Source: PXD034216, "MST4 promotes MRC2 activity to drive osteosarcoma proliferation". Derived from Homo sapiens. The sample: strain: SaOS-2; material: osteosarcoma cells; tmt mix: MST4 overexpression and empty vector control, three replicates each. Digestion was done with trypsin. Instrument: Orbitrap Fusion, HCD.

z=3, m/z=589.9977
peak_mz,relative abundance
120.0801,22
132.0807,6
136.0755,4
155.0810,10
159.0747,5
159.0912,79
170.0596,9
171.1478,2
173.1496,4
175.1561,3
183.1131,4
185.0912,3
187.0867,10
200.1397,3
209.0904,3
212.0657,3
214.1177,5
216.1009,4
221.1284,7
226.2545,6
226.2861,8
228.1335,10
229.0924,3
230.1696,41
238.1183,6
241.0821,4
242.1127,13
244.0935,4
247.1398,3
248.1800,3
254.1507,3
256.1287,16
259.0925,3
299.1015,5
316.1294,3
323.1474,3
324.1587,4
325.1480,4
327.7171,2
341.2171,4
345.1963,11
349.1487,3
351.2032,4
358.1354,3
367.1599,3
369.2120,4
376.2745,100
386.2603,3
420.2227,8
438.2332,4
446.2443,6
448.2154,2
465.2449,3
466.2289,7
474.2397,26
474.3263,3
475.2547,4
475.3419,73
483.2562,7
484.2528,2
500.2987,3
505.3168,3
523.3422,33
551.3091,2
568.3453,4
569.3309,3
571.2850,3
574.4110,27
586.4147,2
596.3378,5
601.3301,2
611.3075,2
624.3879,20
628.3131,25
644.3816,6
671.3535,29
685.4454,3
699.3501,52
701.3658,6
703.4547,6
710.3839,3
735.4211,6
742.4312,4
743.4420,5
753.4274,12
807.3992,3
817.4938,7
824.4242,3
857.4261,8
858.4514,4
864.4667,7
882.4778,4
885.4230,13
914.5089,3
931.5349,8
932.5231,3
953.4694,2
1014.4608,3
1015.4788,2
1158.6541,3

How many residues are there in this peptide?
Residues: 14.

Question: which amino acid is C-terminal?
K, that is, lysine.

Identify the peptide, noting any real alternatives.
(+42.01)-AQPGTLNLNNEVVK(+229.16) (secure)

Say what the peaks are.
214.1177 = a(2), 230.1696 = intact tag, 238.1183 = int. PGT-H2O, 242.1127 = b(2), 256.1287 = int. PGT, 341.2171 = int. LNL, 358.1354 = int. NNE, 369.2120 = int. PGTL, 376.2745 = y(1), 475.3419 = y(2), 483.2562 = int. PGTLN, 574.4110 = y(3), 596.3378 = int. PGTLNL, 685.4454 = y(4)-H2O, 703.4547 = y(4), 817.4938 = y(5), 914.5089 = y(6)-NH3, 931.5349 = y(6), 1158.6541 = y(8)